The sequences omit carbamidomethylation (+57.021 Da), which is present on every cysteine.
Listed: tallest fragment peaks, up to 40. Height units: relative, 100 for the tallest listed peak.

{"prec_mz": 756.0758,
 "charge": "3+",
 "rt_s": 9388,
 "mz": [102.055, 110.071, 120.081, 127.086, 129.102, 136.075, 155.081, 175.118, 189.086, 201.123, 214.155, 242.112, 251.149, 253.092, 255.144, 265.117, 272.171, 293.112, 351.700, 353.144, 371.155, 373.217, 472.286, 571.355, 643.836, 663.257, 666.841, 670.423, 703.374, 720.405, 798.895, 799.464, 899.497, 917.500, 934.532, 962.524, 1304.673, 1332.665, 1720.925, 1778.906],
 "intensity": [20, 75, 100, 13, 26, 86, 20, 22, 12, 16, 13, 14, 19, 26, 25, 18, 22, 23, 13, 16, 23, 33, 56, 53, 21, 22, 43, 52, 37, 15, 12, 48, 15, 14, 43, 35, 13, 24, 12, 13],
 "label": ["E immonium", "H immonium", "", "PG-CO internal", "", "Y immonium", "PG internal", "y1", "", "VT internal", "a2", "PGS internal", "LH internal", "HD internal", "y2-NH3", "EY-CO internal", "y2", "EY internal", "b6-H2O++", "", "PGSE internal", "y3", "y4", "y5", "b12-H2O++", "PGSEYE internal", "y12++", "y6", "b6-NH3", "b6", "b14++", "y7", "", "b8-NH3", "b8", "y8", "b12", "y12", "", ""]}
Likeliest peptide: QILLHDLTPGSEYEVVVTPR 99%
Calculated monoisotopic mass: 2265.2005 Da; Precursor mass error: +2.2 ppm; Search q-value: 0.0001; Protein: Fibronectin type III domain containing protein (Bm4801, A0A4E9F3V9); Protein's organism: Brugia malayi; Residues whose order the peaks leave open: Q1-D6, L7-T8, P9-E12

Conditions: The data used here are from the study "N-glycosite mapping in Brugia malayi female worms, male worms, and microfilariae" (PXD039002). The sample derives from Brugia malayi. Sample details: material: whole worms; time: adult male; treatment: PNGase F deglycosylation in 18O water; extract: total tryptic peptides (no enrichment). Proteolysis was carried out with trypsin. Instrument = Q Exactive.